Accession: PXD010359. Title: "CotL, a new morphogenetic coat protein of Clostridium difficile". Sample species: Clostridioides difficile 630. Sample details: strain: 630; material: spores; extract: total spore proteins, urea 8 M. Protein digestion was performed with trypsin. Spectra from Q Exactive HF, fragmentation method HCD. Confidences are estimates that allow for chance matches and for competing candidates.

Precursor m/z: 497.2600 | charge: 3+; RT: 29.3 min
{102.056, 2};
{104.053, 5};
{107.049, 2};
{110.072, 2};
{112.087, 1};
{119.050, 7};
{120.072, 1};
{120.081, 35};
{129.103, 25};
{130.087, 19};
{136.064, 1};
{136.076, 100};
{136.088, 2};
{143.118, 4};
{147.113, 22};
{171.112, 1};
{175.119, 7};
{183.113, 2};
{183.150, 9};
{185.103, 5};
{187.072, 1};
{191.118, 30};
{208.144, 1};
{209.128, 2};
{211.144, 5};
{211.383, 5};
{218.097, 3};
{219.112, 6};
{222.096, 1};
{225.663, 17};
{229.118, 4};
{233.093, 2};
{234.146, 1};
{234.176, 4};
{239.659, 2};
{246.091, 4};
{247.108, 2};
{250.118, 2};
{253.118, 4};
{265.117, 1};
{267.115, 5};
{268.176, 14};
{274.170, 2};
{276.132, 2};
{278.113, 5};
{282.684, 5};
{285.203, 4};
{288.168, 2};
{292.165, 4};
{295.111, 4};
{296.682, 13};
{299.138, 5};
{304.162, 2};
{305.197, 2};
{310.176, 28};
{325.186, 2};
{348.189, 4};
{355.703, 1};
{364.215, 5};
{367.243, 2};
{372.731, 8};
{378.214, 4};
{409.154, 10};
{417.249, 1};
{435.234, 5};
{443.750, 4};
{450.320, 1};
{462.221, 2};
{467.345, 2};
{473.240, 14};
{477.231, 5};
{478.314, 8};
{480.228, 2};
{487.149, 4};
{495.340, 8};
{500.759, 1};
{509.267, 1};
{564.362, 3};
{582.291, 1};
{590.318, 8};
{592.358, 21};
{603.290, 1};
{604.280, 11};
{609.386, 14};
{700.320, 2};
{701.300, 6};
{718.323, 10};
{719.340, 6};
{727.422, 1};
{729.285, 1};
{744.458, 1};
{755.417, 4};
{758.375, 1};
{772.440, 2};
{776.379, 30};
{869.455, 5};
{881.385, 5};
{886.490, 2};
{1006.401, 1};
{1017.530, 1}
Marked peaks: 147.113 y1, 310.176 y2, 473.240 y3, 604.280 y4, 718.323 y5, 881.385 y6, 603.290 y9++, 285.203 b2, 495.340 b4, 609.386 b5, 305.197 b5++, 772.440 b6, 886.490 b7, 443.750 b7++, 1017.530 b8, 509.267 b8++, 129.103 y1-H2O, 130.087 y1-NH3, 292.165 y2-H2O, 701.300 y5-NH3, 268.176 b2-NH3, 478.314 b4-NH3, 239.659 b4-NH3++, 592.358 b5-NH3, 296.682 b5-NH3++, 755.417 b6-NH3, 378.214 b6-NH3++, 869.455 b7-NH3, 435.234 b7-NH3++, 500.759 b8-NH3++, 582.291 b9-NH3++, 467.345 a4, 183.150 PL-CO internal, 211.144 PL internal, 218.097 NM-CO internal, 246.091 NM internal, 250.118 NY-CO internal, 267.115 MY-CO internal, 278.113 NY internal, 295.111 MY internal, 325.186 PLN internal, 367.243 RPL internal, 409.154 YNM internal, 104.053 M immonium, 112.087 R-NH3 immonium, 136.076 Y immonium
Proposed peptide: KRPLNYNMYYK (99%)
Chemical formula: C69H104N18O17S; Precursor error: +2.3 ppm; Organism: Clostridioides difficile; Residues whose order the peaks leave open: K1-R2, P3-L4